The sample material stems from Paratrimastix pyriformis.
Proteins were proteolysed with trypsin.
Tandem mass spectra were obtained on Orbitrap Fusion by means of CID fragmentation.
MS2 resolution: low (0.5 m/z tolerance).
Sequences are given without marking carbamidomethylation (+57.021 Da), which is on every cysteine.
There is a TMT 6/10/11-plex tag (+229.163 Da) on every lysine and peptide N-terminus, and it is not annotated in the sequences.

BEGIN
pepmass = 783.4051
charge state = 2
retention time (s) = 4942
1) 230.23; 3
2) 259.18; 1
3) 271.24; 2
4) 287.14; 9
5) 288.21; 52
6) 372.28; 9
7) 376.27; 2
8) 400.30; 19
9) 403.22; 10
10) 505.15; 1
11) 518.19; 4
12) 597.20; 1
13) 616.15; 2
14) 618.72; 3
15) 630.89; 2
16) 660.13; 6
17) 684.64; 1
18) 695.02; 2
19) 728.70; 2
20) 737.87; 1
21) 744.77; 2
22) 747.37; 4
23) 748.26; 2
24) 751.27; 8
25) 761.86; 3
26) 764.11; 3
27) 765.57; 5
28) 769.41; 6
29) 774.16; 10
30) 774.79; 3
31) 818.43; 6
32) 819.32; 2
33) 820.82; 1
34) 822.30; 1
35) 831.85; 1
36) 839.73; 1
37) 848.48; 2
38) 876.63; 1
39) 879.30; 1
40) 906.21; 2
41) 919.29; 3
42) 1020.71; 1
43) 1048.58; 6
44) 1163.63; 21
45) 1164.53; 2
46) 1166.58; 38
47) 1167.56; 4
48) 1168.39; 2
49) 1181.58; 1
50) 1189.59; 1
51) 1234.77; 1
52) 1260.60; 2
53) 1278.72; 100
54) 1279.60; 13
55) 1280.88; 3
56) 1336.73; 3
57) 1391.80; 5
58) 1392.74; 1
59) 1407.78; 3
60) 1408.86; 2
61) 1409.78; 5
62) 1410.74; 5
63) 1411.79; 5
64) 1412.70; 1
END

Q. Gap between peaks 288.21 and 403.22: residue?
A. The gap comes to 115.01. The residue that fits is aspartate (D), residue mass 115.03.

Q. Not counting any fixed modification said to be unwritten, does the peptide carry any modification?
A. No modifications to list.

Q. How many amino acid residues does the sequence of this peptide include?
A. Residue count: 12.

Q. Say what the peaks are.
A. y2 288.21 | y3 403.22 | y4 518.19 | y10 1166.58 | y11 1279.60 | b1 287.14 | b2 400.30 | b5 747.37 | b6 818.43 | b8 1048.58 | b9 1163.63 | b10 1278.72 | b11 1391.80 | y2-NH3 271.24 | b10-H2O 1260.60 | a2 372.28 | p-H2O²⁺ 774.16 | b9 13C 1164.53 | y10 13C 1167.56 | b11 13C 1392.74

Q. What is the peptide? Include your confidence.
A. GLPYSATEDDIR [99%]